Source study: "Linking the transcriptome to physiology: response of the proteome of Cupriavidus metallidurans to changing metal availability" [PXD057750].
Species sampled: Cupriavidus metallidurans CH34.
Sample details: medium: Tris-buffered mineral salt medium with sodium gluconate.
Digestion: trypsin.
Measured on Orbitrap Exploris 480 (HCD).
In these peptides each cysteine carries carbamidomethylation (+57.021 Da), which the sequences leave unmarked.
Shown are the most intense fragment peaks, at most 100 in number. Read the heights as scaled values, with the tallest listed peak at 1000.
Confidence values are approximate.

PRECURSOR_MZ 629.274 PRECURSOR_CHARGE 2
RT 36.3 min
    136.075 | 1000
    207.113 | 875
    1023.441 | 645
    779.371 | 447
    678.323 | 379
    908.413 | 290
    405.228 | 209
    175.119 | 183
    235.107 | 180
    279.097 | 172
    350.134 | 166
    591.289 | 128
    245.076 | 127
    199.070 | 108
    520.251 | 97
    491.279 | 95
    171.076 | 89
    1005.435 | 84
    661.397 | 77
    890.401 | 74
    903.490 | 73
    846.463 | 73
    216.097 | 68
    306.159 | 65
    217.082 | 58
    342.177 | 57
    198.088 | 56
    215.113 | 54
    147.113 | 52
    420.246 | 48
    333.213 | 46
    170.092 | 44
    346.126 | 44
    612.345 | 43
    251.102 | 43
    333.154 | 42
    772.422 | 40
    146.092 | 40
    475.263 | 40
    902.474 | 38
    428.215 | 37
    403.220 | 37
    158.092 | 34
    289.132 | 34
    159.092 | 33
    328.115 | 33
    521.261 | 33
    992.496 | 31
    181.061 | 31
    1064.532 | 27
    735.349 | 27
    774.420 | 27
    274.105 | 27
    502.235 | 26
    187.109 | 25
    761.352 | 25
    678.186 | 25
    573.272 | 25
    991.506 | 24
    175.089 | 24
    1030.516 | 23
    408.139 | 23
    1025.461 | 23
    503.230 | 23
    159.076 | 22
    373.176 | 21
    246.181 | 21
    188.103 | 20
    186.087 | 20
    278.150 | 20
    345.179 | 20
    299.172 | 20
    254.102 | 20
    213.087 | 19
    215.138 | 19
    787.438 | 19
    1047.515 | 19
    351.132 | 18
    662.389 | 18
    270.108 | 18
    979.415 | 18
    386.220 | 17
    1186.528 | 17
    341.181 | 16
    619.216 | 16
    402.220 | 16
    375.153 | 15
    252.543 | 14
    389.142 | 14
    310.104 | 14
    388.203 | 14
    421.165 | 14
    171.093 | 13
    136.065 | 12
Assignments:
y1: 175.119
y2: 306.159
y3: 405.228
y4: 520.251
y5: 591.289
y6: 678.323
y7: 779.371
y8: 908.413
y9: 1023.441
b2: 235.107
b3: 350.134
y1-NH3: 158.092
y2-NH3: 289.132
y3-NH3: 388.203
y4-NH3: 503.230
y8-H2O: 890.401
y9-H2O: 1005.435
a2: 207.113
internal SA: 159.076
internal DE-CO: 217.082
internal DE: 245.076
internal YD-CO: 251.102
internal SAD: 274.105
internal YD: 279.097
internal DET-H2O: 328.115
internal DET: 346.126
internal TSAD: 375.153
internal YDE: 408.139
imm. Y: 136.075
Top hit: AYDETSADVMR
Probability correct: 0.99
Chemical formula: C51H80N14O21S
Share of listed intensity explained: 72%
Backbone bonds with an ion: 9 of 10
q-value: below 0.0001
Protein match: TRAP-type C4-dicarboxylate transport system, periplasmic component (Rmet_4846, Q1LDR8)
Location: 187-197
Organism: Cupriavidus metallidurans